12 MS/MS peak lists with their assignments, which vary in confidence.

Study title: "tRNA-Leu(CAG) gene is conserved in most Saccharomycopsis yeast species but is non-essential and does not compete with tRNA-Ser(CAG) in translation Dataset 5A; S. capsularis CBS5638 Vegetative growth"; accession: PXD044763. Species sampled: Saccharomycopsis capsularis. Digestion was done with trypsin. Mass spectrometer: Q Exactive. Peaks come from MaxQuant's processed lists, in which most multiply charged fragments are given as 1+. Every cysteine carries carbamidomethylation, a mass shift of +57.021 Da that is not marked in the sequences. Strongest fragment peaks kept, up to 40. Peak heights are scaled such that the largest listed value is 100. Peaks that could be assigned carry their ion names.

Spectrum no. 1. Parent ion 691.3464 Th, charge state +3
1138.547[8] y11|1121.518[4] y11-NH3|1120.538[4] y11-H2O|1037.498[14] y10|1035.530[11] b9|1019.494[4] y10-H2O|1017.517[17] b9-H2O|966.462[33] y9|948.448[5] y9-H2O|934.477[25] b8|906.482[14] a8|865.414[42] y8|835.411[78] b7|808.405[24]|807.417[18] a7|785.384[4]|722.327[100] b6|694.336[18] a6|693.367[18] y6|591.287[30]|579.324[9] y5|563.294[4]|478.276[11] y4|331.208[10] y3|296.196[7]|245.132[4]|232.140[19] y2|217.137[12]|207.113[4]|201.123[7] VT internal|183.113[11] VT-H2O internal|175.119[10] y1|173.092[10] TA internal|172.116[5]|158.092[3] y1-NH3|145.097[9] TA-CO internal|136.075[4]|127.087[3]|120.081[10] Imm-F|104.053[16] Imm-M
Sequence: RGE[Methyl]AFM[Oxidation]LVTATGDNTFVGR
Conf.: possible, 50%
Other candidates: R[Methyl]GEAFM[Oxidation]LVTATGDNTFVGR, unlikely, 35%
Positional isomers that this scan does not fully resolve.
Protein: Plasma membrane ATPase (DASC09_048750, A0AAV5QTI6)
Protein positions: 235-253

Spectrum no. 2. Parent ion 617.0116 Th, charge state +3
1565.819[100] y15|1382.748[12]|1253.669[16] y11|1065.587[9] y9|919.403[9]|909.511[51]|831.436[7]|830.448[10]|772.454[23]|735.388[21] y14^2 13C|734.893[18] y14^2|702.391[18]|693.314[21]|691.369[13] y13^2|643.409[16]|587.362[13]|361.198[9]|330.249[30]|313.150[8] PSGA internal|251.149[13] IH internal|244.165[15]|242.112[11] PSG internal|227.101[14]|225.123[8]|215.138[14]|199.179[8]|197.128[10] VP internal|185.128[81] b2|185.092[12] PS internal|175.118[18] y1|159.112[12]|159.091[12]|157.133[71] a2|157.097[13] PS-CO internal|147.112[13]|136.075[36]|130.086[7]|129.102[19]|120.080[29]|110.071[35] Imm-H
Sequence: AIVPSGASTGIHE[Methyl]ALE[Methyl]LR
Conf.: unlikely, 35%

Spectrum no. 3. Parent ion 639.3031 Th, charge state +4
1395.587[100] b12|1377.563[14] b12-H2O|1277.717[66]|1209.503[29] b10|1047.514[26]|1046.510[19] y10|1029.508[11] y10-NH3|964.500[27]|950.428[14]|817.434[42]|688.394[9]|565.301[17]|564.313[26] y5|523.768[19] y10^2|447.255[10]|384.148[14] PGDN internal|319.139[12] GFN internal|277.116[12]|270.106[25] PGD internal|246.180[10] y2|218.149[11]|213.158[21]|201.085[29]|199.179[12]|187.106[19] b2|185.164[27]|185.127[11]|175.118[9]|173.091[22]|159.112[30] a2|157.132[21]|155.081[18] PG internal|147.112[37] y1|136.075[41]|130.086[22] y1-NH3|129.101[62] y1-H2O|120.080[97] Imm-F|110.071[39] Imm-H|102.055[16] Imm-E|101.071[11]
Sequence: SVEM[Oxidation]HHETLEQ[Deamidated]GLPGDNVGFNVK
Conf.: likely, 75%
Other candidates: SVEM[Oxidation]HHETLEQGLPGDN[Deamidated]VGFNVK, unlikely, 5%
Positional isomers that this scan does not fully resolve.

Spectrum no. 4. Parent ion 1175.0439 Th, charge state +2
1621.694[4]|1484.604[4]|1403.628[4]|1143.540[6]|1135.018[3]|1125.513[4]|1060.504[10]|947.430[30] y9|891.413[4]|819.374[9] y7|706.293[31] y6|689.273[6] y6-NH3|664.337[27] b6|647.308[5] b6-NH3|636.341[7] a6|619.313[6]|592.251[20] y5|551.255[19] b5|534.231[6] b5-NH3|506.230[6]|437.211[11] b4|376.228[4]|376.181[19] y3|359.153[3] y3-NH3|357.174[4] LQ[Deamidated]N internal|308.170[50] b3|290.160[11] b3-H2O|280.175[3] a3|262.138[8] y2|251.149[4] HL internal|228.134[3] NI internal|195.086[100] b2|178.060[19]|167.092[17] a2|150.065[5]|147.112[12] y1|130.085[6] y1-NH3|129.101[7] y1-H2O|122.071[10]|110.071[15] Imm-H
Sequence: GHLQ[Deamidated]NISNNYM[Oxidation]IGAINSENDK
Conf.: confident, 98%
Mods: deamidation on Q4 and oxidation on M11
Elemental formula: C97H153N29O37S
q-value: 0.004
Protein: Aconitate hydratase, mitochondrial (DASC09_030410, A0AAV5QMB7)
Protein positions: 610-630

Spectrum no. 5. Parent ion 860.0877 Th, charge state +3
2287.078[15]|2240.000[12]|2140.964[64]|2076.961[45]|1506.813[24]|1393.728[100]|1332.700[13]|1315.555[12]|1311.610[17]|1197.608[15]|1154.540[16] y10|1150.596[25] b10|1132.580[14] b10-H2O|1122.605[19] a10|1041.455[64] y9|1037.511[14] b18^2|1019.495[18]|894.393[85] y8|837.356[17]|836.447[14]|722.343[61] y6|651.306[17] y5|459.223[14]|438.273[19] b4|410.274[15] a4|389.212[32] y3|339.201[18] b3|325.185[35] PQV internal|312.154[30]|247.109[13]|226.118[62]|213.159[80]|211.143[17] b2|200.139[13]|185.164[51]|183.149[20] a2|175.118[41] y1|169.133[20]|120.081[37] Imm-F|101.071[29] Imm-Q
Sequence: LPQVPRPNM[Oxidation]TICIFGDAFDVDR via the M+1 peak
Conf.: likely, 75%

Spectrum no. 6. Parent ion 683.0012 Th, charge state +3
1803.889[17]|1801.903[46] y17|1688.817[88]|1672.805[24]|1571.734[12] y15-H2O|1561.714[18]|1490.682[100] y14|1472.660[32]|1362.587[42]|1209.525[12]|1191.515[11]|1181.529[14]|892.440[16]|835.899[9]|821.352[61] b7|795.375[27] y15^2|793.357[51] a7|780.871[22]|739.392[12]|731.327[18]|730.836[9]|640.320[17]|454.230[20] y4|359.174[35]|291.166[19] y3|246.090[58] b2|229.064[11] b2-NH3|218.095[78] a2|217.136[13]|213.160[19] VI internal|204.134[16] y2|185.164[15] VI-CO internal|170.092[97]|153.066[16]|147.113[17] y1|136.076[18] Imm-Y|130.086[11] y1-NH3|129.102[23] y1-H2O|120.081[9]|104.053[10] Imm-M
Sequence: NMVIVPEM[Oxidation]IGSVIGVYSGK with a calcium ion in place of two protons (+37.947 Da) (unlocalised)
Conf.: possible, 40%

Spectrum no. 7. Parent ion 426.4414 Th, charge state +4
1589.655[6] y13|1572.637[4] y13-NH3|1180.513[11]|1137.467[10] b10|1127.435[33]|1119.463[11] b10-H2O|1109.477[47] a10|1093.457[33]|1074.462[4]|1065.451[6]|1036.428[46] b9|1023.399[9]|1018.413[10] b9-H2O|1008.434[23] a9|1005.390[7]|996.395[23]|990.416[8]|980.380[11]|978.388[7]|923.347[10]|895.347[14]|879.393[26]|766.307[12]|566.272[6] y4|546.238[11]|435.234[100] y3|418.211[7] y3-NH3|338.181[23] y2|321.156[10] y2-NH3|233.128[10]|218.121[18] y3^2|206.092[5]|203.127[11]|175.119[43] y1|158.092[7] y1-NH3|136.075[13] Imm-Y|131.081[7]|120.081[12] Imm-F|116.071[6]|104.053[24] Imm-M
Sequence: ISAVSTYFETMPYR + a calcium ion in place of two protons (+37.947 Da) (site open)
Conf.: possible, 40%

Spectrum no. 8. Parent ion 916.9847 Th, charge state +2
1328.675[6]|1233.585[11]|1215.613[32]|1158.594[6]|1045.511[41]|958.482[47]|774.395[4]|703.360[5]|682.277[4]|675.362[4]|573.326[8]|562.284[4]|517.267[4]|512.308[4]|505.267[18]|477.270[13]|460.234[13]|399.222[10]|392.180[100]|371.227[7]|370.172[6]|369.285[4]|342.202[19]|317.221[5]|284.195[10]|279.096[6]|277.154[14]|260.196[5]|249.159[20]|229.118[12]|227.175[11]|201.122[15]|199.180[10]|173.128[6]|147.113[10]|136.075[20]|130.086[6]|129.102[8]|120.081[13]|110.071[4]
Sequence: not identified

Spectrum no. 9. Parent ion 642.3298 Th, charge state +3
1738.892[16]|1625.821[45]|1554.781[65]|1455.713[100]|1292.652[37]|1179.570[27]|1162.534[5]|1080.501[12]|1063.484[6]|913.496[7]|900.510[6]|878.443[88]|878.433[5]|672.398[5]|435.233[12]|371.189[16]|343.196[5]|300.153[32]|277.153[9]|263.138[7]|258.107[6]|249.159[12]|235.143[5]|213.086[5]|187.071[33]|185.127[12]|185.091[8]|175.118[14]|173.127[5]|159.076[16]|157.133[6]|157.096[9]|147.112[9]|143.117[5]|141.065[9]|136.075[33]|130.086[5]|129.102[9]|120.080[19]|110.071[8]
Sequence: unidentified

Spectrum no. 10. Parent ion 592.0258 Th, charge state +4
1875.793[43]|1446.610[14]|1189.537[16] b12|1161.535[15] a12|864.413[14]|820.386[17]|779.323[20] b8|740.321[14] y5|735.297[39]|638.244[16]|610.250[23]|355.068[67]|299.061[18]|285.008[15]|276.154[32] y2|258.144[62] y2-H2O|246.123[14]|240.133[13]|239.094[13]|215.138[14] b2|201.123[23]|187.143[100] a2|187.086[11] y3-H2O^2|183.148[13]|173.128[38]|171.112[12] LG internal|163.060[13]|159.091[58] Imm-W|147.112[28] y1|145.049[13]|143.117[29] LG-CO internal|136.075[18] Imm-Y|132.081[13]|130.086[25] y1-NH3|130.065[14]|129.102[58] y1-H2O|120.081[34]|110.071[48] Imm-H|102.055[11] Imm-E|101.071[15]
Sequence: TLGSVGEPIAPELWHWYDEK plus a calcium ion in place of two protons (+37.947 Da), site not determined
Conf.: possible, 40%

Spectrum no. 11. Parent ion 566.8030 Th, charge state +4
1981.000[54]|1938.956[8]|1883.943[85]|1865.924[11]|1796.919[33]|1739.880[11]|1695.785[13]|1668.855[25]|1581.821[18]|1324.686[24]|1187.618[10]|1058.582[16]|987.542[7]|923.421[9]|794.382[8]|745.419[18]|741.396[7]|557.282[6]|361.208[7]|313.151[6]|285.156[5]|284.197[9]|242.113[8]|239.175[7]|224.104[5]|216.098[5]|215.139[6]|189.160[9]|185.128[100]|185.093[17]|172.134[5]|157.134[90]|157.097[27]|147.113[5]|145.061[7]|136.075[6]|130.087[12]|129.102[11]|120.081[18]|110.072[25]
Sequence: unassigned

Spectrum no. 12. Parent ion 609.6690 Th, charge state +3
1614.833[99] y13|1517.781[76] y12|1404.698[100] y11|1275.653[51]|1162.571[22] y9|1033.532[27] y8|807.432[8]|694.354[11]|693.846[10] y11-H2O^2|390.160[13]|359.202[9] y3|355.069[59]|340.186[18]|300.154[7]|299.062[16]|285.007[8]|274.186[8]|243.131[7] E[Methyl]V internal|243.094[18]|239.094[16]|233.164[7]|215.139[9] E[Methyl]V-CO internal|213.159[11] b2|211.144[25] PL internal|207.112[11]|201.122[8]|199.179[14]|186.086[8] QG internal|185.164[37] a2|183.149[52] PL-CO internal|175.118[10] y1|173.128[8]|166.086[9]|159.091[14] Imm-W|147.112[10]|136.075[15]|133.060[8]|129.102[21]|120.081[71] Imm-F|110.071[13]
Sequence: IVPLE[Methyl]VEFWQGRPSR
Conf.: possible, 55%
Other candidates: IVPLEVE[Methyl]FWQGRPSR, unlikely, 25%
Positional isomers that this scan does not fully resolve.